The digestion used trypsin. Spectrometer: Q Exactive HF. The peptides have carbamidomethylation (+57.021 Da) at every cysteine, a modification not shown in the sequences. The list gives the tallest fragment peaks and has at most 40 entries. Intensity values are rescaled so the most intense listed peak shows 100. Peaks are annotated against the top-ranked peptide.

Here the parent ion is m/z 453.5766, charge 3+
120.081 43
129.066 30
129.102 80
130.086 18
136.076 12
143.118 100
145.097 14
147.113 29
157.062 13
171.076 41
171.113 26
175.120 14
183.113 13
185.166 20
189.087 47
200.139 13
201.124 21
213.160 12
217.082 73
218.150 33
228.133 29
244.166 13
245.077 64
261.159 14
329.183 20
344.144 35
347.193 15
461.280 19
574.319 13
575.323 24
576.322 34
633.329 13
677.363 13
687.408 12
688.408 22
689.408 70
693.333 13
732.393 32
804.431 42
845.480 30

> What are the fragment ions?
y1 +K: 147.113
y2 +N: 261.159
y5 +DEK: 633.329
y6 +V: 732.393
y7 +L: 845.480
b2 +AV: 171.113
y1-H2O: 129.102
y1-NH3: 130.086
a2: 143.118

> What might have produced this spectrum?
AVDEVLVDEKNK (confidence 99%)

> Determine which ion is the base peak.
m/z 143.118 corresponds to a2, i.e. the first 2 residues (AV), charge 1+, minus CO.